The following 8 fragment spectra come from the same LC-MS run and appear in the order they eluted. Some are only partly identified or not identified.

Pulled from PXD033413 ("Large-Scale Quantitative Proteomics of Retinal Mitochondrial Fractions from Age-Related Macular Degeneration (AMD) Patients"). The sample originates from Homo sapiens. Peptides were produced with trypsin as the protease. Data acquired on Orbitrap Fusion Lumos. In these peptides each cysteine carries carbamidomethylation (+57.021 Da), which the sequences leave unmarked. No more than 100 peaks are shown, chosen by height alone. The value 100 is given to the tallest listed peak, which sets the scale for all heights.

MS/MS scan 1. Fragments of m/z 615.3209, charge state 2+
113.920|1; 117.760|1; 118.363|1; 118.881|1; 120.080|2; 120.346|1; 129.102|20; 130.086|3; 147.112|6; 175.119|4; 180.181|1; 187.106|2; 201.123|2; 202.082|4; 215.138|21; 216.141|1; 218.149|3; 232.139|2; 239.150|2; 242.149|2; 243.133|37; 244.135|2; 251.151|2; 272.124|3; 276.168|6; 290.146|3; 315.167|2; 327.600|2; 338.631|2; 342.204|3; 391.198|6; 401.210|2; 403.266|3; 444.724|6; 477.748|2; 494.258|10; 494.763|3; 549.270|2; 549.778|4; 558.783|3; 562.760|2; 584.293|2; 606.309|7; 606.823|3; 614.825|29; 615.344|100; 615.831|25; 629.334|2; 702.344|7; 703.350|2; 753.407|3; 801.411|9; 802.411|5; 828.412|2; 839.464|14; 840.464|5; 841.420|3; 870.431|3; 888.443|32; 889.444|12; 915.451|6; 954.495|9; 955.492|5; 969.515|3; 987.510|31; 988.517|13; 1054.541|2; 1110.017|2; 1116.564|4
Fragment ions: 129.102: y1-H2O | 130.086: y1-NH3 | 147.112: y1 | 187.106: int VS | 215.138: a2 | 216.141: a2 iso1 | 243.133: b2 | 244.135: b2 iso1 | 342.204: b3 | 401.210: y7^2 | 403.266: y3 | 444.724: y8^2 | 494.258: y9^2 | 494.763: y9^2 iso1 | 549.778: y10-H2O^2 | 558.783: y10^2 | 606.309: prec-H2O^2 | 702.344: y6 | 703.350: y6 iso1 | 801.411: y7 | 802.411: y7 iso1 | 870.431: y8-H2O | 888.443: y8 | 889.444: y8 iso1 | 969.515: y9-H2O | 987.510: y9 | 988.517: y9 iso1 | 1116.564: y10
ID: LEVSVD(-18.01)SDQKK (toss-up, 40%); LEVSVDSD(-18.01)QKK (toss-up, 40%); LEVSVDS(-18.01)DQKK (long shot, 10%)
Protein: Integrin alpha-V (ITGAV, P06756)

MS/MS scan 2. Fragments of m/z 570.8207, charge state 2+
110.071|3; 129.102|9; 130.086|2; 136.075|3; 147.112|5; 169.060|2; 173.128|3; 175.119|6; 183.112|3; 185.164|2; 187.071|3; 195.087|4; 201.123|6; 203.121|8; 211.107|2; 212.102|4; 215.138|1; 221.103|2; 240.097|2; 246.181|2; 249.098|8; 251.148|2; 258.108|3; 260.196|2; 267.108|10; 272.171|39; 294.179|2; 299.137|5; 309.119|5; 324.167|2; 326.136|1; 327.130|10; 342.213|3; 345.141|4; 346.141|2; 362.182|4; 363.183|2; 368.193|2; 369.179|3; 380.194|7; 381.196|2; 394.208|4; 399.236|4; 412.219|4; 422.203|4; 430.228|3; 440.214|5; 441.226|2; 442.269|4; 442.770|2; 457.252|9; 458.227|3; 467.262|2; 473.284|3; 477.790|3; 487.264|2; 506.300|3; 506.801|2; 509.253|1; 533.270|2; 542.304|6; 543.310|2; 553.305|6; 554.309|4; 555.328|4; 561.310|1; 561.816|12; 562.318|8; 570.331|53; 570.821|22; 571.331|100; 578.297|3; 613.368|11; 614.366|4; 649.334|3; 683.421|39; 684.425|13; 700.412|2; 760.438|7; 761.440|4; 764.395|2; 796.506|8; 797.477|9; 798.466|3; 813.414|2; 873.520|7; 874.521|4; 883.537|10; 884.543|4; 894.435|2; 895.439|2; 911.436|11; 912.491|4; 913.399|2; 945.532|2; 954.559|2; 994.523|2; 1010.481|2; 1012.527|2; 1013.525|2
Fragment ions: 129.102: y1-H2O | 130.086: y1-NH3 | 147.112: y1 | 169.060: b2-H2O | 187.071: b2 | 240.097: b3-H2O | 258.108: b3 | 327.130: b4-H2O | 342.213: y6^2 | 345.141: b4 | 430.228: a5 | 440.214: b5-H2O | 442.269: y8^2 | 442.770: y8^2 iso1 | 457.252: y4 | 458.227: b5 | 477.790: y9^2 | 506.300: y10^2 | 506.801: y10^2 iso1 | 553.305: b6-H2O | 554.309: b6-H2O iso1 | 561.816: prec-H2O^2 | 562.318: prec-H2O^2 iso1 | 570.821: prec^2 | 683.421: y6 | 684.425: y6 iso1 | 796.506: y7 | 883.537: y8 | 884.543: y8 iso1 | 954.559: y9 | 994.523: b10
ID: EGASILLD(-18.01)GRK (very likely, 85%)
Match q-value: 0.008
Protein: Methylmalonate-semialdehyde/malonate-semialdehyde dehydrogenase [acylating], mitochondrial (ALDH6A1, Q02252)

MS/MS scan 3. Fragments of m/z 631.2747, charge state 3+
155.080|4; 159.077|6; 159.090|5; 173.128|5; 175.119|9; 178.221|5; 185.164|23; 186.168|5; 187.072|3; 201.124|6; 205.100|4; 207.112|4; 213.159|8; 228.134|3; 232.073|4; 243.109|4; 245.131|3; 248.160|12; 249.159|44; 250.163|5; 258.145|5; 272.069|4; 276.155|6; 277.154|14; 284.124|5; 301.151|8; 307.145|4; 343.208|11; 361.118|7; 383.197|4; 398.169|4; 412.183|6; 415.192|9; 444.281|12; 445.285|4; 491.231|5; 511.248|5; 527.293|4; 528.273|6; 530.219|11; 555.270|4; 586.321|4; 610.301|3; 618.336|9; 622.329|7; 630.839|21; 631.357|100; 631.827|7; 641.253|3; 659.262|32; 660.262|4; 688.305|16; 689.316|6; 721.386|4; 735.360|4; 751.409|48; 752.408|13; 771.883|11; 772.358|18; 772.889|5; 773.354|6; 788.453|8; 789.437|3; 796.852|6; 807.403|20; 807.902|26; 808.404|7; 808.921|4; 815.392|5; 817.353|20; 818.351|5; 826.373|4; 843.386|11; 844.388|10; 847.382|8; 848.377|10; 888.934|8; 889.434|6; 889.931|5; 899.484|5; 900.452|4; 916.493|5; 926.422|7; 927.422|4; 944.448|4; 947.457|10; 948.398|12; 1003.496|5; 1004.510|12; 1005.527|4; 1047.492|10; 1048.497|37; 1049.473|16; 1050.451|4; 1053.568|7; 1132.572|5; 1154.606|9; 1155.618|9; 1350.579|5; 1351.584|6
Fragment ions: 284.124: y3-NH3 | 301.151: y3 | 398.169: b3-NH3 | 415.192: b3 | 511.248: y5-NH3 | 528.273: y5 | 530.219: b4 | 641.253: b5-H2O | 659.262: b5 | 660.262: b5 iso1 | 688.305: y6 | 772.358: b6 | 815.392: a7 | 817.353: y7 | 818.351: y7 iso1 | 826.373: b7-NH3 | 843.386: b7 | 844.388: b7 iso1 | 926.422: b8-H2O | 927.422: b8-H2O iso1 | 944.448: b8 | 948.398: y8
ID: EREDEIATMECINN(-17.03)GK (likely, 70%)

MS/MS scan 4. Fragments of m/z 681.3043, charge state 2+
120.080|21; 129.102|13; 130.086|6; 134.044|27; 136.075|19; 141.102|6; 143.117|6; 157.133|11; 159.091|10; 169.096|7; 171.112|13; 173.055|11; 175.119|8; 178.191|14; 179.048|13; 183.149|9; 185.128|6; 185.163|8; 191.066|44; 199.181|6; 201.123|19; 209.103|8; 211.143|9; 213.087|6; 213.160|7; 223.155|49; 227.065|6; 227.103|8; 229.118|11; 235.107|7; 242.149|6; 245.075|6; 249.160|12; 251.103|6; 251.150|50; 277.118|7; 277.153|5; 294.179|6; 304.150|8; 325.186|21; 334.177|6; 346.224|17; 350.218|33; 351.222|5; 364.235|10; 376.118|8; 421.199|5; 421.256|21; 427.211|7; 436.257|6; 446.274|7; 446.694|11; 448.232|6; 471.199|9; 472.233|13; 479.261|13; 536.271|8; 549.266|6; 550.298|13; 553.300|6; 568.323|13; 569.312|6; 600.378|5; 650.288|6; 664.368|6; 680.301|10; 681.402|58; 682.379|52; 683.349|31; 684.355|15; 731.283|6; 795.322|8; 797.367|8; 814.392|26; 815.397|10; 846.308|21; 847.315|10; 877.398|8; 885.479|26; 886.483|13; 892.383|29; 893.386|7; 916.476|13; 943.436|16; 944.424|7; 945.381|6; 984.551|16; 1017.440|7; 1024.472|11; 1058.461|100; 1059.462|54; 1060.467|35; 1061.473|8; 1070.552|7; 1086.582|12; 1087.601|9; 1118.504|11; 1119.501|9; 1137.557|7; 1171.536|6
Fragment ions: 120.080: F immonium | 134.044: y1 | 173.055: y2-H2O | 185.163: a2 | 191.066: y2 | 213.160: b2 | 304.150: y3 | 350.218: b3 | 351.222: b3 iso1 | 376.118: int DME | 421.256: b4 | 471.199: int HAFD | 568.323: b5 | 683.349: b6 | 684.355: b6 iso1 | 814.392: b7 | 815.397: b7 iso1 | 943.436: b8 | 1058.461: b9 | 1059.462: b9 iso1 | 1060.467: b9 iso2 | 1061.473: b9 iso3 | 1171.536: b10
ID: IVHAFDMEDLGD (near certain, 99%)
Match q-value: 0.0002
Protein: CDGSH iron-sulfur domain-containing protein 1 (CISD1, Q9NZ45)

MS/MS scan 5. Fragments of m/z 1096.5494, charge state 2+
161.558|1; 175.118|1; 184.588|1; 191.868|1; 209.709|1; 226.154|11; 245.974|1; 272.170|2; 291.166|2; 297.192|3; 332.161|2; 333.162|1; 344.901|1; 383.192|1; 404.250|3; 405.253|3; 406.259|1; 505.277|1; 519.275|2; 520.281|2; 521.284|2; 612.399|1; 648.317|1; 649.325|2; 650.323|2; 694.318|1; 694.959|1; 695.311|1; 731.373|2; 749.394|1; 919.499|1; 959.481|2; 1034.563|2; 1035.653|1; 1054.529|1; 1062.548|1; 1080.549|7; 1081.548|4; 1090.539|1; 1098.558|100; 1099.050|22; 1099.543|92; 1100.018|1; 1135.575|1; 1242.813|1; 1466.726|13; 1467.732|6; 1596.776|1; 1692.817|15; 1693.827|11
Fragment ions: nothing assigned
ID: unknown

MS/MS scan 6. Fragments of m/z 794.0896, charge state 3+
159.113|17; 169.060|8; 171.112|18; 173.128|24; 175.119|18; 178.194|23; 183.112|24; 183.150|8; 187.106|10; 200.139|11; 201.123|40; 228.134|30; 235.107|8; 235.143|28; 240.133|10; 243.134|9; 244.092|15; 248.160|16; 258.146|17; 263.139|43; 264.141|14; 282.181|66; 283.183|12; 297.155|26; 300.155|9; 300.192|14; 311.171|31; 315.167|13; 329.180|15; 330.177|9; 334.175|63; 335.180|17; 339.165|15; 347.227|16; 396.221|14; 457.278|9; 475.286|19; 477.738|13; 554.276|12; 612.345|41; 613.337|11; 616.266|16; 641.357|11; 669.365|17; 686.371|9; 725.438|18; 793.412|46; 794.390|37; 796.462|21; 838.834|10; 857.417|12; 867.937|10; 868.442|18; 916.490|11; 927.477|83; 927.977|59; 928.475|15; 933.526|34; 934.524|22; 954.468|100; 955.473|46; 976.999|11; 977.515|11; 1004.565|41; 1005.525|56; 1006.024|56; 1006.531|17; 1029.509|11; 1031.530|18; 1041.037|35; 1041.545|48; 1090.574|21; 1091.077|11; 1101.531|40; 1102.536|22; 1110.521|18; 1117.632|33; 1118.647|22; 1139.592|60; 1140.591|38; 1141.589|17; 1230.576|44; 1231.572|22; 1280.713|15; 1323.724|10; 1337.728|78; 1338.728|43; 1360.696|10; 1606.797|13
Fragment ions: 159.113: int SV-CO | 171.112: int VA | 173.128: a2 | 183.112: b2-H2O | 187.106: int SV | 200.139: int QV-CO | 201.123: b2 | 228.134: int QV | 240.133: int SVA-H2O | 248.160: y2 | 258.146: int SVA | 282.181: b3-H2O | 283.183: b3-H2O iso1 | 300.192: b3 | 311.171: int QVT-H2O | 315.167: int SVAG | 329.180: int QVT | 334.175: int GYL | 335.180: int GYL iso1 | 347.227: y3 | 457.278: y4-H2O | 475.286: y4 | 612.345: y5 | 669.365: y12^2 | 725.438: y6 | 796.462: y7 | 867.937: y16-H2O^2 | 868.442: y16-NH3^2 | 916.490: y8-NH3 | 927.477: y17^2 | 927.977: y17^2 iso1 | 928.475: y17^2 iso2 | 933.526: y8 | 934.524: y8 iso1 | 976.999: y18^2 | 1004.565: y9 | 1005.525: y19^2 | 1006.024: y19^2 iso1 | 1006.531: y19^2 iso2 | 1041.037: y20^2 | 1041.545: y20^2 iso1 | 1090.574: y21^2 | 1091.077: y21^2 iso1 | 1117.632: y10 | 1280.713: y11 | 1337.728: y12 | 1338.728: y12 iso1
ID: ISVAGVTS(+27.99)SNVGYLAHAIHQVTK (long shot, 35%); ISVAGVTSS(+27.99)NVGYLAHAIHQVTK (long shot, 35%); ISVAGVT(+27.99)SSNVGYLAHAIHQVTK (long shot, 15%)
Protein: Aspartate aminotransferase, mitochondrial (GOT2, P00505)

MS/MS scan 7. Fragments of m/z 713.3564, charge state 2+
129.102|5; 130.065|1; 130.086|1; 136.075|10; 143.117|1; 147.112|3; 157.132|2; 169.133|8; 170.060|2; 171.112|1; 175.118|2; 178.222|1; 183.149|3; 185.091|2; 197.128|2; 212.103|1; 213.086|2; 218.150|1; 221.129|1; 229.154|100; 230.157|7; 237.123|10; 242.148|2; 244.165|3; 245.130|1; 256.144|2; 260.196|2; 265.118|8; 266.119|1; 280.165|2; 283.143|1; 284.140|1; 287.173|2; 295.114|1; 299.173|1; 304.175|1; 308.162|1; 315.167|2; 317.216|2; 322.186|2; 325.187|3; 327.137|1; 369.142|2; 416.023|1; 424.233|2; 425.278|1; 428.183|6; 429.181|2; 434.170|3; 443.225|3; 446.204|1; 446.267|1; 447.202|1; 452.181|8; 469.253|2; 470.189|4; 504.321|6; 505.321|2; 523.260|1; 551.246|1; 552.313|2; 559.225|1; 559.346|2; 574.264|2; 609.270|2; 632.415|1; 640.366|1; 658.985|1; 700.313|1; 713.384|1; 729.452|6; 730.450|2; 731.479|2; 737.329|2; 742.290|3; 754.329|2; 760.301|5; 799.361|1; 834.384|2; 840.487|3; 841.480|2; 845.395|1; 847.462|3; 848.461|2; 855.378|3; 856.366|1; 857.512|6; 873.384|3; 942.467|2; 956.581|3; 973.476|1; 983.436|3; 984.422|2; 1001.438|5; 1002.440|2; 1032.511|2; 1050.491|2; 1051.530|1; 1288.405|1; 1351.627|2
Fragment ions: 136.075: Y immonium | 143.117: int GL-CO | 169.133: int PV-CO | 171.112: int GL | 197.128: int PV | 229.154: y2 | 230.157: y2 iso1 | 237.123: a2 | 242.148: int LQ | 265.118: b2 | 266.119: b2 iso1 | 295.114: int YM | 299.173: int GLQ | 315.167: int SGGL | 325.187: int QPV | 327.137: int YY | 425.278: y4 | 428.183: b3 | 559.225: b4 | 742.290: b7-H2O | 760.301: b7 | 855.378: b8-H2O | 873.384: b8 | 983.436: b9-H2O | 984.422: b9-NH3 | 1001.438: b9 | 1002.440: b9 iso1
ID: TYYMSGGLQPVPI (near certain, 99%)
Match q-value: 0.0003
Protein: Pyruvate dehydrogenase E1 component subunit beta, mitochondrial (PDHB, P11177)

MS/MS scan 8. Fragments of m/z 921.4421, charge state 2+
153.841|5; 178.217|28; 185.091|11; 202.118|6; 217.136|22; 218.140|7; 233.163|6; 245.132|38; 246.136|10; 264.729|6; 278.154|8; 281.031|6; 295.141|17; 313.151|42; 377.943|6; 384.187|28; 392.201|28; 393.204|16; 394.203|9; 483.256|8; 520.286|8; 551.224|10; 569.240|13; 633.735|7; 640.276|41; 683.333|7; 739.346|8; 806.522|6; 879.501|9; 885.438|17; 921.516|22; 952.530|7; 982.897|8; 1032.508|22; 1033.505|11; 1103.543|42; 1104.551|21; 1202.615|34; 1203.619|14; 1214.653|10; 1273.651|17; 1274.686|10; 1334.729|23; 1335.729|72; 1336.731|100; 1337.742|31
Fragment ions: 278.154: y2 | 520.286: y4 | 551.224: b5-H2O | 569.240: b5 | 640.276: b6 | 739.346: b7 | 885.438: y7 | 1032.508: y8 | 1033.505: y8 iso1 | 1103.543: y9 | 1104.551: y9 iso1 | 1202.615: y10 | 1203.619: y10 iso1 | 1273.651: y11
ID: CIPSQ(-17.03)AVAFTTYELMK (likely, 70%)